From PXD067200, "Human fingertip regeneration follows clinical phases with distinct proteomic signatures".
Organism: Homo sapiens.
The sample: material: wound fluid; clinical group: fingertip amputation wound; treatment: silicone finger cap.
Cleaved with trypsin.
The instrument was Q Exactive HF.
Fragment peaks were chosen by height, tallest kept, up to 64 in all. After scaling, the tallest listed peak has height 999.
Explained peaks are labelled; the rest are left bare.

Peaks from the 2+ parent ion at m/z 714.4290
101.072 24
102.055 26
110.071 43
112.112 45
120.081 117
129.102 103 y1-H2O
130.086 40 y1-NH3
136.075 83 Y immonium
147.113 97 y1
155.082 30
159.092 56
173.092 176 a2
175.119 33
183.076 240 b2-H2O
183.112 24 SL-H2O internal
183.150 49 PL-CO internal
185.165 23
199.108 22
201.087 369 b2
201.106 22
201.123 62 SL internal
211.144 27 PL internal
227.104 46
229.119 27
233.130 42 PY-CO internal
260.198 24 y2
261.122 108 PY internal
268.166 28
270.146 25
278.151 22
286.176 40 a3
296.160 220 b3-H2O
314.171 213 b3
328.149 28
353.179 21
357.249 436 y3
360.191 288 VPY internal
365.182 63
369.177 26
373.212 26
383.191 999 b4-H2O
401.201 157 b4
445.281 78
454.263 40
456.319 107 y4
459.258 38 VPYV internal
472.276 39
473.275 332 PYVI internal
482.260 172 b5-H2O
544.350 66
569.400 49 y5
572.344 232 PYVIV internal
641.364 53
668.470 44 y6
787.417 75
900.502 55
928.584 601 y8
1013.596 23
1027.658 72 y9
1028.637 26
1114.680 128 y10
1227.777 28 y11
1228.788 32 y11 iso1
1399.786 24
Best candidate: (+26)-SSLSVPYVIVPLK
Match confidence: high, 90%
Could also be: none
Theoretical neutral mass: 1426.8436 Da
Explained intensity: 82%
Backbone bonds with an ion: 10 of 12
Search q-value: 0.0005
Protein match: Complement C3 (C3, P01024)
Residues: 892-904
Order not shown by the fragments: S1-S2, P6-Y7